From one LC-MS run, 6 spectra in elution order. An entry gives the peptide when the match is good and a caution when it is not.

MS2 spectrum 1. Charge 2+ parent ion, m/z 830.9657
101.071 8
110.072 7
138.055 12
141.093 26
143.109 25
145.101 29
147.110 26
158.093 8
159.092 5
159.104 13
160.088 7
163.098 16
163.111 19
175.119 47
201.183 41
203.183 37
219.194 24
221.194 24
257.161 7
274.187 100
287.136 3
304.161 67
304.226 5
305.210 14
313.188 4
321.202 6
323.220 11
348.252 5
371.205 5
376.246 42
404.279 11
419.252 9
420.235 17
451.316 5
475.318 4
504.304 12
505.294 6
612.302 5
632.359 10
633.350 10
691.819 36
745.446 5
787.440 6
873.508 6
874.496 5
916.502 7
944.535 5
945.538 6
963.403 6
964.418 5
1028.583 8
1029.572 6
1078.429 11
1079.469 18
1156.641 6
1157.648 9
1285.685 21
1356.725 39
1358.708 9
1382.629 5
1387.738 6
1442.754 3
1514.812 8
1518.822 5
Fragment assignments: 175.119 (y1) | 274.187 (y2) | 787.440 (y7) | 1028.583 (y9) | 1156.641 (y10) | 1285.685 (y11) | 376.246 (b1) | 505.294 (b2) | 633.350 (b3) | 874.496 (b5) | 945.538 (b6) | 1387.738 (b10) | 158.093 (y1-NH3) | 257.161 (y2-NH3) | 371.205 (y3-NH3) | 348.252 (a1) | 313.188 (IQA internal) | 101.071 (Q immonium) | 305.210 (tag ion) | 1157.648 (y10 iso1)
Proposed peptides:
1. [+304.2054]-AQ[+0.9840]QIQALQSNVR, more likely than not
2. [+304.2054]-AQQIQ[+0.9840]ALQSNVR, less likely
3. [+304.2054]-AQQIQALQSN[+0.9840]VR, less likely
Same sequence; the site is what is uncertain.

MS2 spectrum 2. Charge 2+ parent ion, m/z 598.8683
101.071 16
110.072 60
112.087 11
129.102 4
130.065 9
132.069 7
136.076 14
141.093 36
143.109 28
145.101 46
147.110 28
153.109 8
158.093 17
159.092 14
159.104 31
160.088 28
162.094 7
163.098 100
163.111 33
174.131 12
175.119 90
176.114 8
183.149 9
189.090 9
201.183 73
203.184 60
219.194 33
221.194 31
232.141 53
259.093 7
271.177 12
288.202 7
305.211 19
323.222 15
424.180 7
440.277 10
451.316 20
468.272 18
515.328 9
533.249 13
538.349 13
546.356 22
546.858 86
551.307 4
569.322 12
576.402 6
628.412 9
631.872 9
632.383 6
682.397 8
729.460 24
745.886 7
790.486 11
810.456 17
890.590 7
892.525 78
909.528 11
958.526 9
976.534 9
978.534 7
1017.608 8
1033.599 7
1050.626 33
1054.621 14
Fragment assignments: 175.119 (y1) | 288.202 (y2) | 515.328 (y4) | 628.412 (y5) | 729.460 (y6) | 468.272 (b1) | 569.322 (b2) | 682.397 (b3) | 810.456 (b4) | 909.528 (b5) | 158.093 (y1-NH3) | 271.177 (y2-NH3) | 551.307 (b2-H2O) | 440.277 (a1) | 101.071 (Q immonium) | 112.087 (R-NH3 immonium) | 136.076 (Y immonium) | 305.211 (tag ion)
Proposed peptides:
1. [+304.2054]-YTIQVLR, almost certain
Intensity explained: 22%

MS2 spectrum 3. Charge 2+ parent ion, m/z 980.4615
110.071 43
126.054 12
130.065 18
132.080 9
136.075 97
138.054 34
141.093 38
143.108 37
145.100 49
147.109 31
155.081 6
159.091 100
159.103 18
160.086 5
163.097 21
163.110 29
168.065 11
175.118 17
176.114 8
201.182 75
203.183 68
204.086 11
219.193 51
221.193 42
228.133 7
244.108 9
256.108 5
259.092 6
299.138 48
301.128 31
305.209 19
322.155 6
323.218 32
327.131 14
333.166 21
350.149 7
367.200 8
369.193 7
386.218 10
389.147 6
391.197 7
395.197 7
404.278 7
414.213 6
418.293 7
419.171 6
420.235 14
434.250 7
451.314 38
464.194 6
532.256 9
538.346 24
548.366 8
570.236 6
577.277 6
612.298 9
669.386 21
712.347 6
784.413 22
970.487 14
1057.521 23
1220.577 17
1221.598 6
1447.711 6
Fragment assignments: 451.314 (y1) | 538.346 (y2) | 669.386 (y3) | 784.413 (y4) | 970.487 (y5) | 1057.521 (y6) | 1220.577 (y7) | 1447.711 (y10) | 327.131 (b2) | 570.236 (b4) | 299.138 (a2) | 228.133 (GGL internal) | 301.128 (WGG internal) | 391.197 (GGLY internal) | 414.213 (WGGL internal) | 136.075 (Y immonium) | 159.091 (W immonium) | 305.209 (tag ion)
Proposed peptides:
1. YYWGGLYSWDMSK[+304.2054], almost certain
Intensity explained: 37%

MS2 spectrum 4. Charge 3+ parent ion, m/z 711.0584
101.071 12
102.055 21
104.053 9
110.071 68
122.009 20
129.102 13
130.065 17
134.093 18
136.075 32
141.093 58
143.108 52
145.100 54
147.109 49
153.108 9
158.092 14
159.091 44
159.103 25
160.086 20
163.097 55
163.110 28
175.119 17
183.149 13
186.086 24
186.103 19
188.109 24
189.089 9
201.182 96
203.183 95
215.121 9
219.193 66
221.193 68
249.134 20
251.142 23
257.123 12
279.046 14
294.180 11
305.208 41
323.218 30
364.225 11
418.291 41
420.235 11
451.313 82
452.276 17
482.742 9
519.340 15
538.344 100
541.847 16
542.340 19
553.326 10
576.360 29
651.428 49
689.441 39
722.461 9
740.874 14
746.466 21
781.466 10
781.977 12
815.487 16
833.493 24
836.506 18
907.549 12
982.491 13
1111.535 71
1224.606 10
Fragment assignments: 451.313 (y1) | 538.344 (y2) | 651.428 (y3) | 722.461 (y4) | 836.506 (y5) | 907.549 (y6) | 418.291 (b1) | 519.340 (b2) | 576.360 (b3) | 689.441 (b4) | 746.466 (b5) | 833.493 (b6) | 982.491 (b7) | 1111.535 (b8) | 1224.606 (b9) | 815.487 (b6-H2O) | 257.123 (ANA internal) | 102.055 (E immonium) | 305.208 (tag ion)
Proposed peptides:
1. [+304.2054]-LTGIGSC[+45.9877]EIANALSK[+304.2054], highly likely

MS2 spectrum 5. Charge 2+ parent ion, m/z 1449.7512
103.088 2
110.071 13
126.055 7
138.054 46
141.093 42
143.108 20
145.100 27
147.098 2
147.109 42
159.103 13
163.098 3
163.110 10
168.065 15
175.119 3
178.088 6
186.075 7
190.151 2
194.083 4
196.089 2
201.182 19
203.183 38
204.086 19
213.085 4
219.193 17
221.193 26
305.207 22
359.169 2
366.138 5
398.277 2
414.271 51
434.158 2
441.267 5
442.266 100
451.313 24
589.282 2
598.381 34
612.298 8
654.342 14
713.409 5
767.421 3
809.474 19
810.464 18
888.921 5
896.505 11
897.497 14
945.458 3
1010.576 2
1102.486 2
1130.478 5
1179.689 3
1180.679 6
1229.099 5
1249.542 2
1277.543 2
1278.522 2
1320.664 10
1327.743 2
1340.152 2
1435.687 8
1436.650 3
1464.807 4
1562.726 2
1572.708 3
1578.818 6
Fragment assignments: 451.313 (y1) | 598.381 (y2) | 713.409 (y3) | 810.464 (y4) | 897.497 (y5) | 1010.576 (y6) | 1180.679 (y8) | 1327.743 (y9) | 1464.807 (y10) | 1578.818 (y11) | 1229.099 (y19 2+) | 442.266 (b1) | 654.342 (b3) | 767.421 (b4) | 1320.664 (b9) | 414.271 (a1) | 110.071 (H immonium)
Proposed peptides:
1. [+304.2054]-HPDLSGFFDNHFGLISPN[+0.9840]FK[+304.2054], highly likely
Intensity explained: 39%

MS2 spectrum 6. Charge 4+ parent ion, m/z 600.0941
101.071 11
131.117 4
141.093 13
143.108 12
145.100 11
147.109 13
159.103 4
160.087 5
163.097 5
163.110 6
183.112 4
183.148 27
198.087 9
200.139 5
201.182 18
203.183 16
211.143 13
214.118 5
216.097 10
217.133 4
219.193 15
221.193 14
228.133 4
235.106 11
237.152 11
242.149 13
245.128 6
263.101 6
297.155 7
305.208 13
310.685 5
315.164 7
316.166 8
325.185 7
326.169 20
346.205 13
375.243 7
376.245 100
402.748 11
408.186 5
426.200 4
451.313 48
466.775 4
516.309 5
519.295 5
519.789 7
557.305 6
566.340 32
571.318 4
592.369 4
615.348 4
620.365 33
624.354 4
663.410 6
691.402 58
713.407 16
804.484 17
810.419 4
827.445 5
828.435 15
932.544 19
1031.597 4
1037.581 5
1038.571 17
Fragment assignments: 451.313 (y1) | 566.340 (y2) | 713.407 (y3) | 827.445 (y4) | 1037.581 (y6) | 519.295 (y6 2+) | 376.245 (b1) | 620.365 (b3) | 691.402 (b4) | 804.484 (b5) | 932.544 (b6) | 810.419 (y4-NH3) | 592.369 (a3) | 663.410 (a4) | 183.148 (LP-CO internal) | 200.139 (QV-CO internal) | 211.143 (LP internal) | 217.133 (PF-CO internal) | 228.133 (QV internal) | 235.106 (FD-CO internal) | 242.149 (LQ internal) | 245.128 (PF internal) | 263.101 (FD internal) | 325.185 (PLN internal) | 557.305 (PFALQ internal) | 101.071 (Q immonium) | 305.208 (tag ion)
Proposed peptides:
1. [+304.2054]-APFALQVN[+0.9840]TLPLNFDK[+304.2054], about even
2. [+304.2054]-APFALQVNTLPLN[+0.9840]FDK[+304.2054], about even
Same sequence; the site is what is uncertain.

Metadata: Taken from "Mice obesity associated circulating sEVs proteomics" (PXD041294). The study asks how obesity changes the protein cargo of circulating small extracellular vesicles (sEVs) and how this affects breast cancer. Plasma sEVs from C57BL/6 mice fed a high fat diet or a matched control diet (4 female and 4 male each) were profiled by iTRAQ 8-plex quantitative proteomics, with all groups pooled into one labelled mixture. Sample conditions: organism: Mus musculus; strain: C57BL/6; material: circulating small extracellular vesicles from blood; extract: ultracentrifugation-purified small extracellular vesicles, tryptic peptides; diet: control diet and high fat diet samples mixed (iTRAQ). The digest was prepared with trypsin. Which instrument? Q Exactive.